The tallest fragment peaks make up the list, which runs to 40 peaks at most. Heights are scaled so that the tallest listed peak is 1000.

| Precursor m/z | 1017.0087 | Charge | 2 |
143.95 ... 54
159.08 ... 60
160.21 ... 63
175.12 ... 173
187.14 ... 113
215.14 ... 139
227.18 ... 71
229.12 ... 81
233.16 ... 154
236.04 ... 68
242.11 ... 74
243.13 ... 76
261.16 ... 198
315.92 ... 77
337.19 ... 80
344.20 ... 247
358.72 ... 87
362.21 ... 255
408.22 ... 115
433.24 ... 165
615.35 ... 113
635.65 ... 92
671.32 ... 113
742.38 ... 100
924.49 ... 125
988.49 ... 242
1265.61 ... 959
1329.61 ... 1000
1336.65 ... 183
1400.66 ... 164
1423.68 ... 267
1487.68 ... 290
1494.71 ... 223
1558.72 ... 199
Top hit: IFTIASAPEDGFLM[+15.9949]FTTR
ID confidence: firm, 99%
Theoretical neutral mass: 2031.9976 Da | Precursor error: +2.6 ppm | Share of listed intensity explained: 80% | Cleavages seen: 9 of 17 | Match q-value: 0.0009 | Species: Pseudoramibacter alactolyticus | Measured neutral mass: 2032.003 Da | Stretches of unproven order: I1-F2, P8-D10, G11-L13, M14-T17
Labelled peaks:
y11 1329.61
y11-CH4SO 1265.61
y13 1487.68
b3 362.21
b3-H2O 344.20
y8 988.49
y14-CH4SO 1494.71
y14 1558.72
b2 261.16
y12-CH4SO 1336.65
y1 175.12
int. FTIA 433.24
y12 1400.66
a2 233.16
int. TI 215.14
y8-CH4SO 924.49
int. TI-CO 187.14
b6-H2O 615.35
y5 671.32
int. AS 159.08

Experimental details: Species listed for the study: Anaerostipes caccae and Pseudoramibacter alactolyticus. Sample details: material: cells; time: mid-exponential phase. The peptides come from proteins digested with trypsin. Setup: Q Exactive, HCD.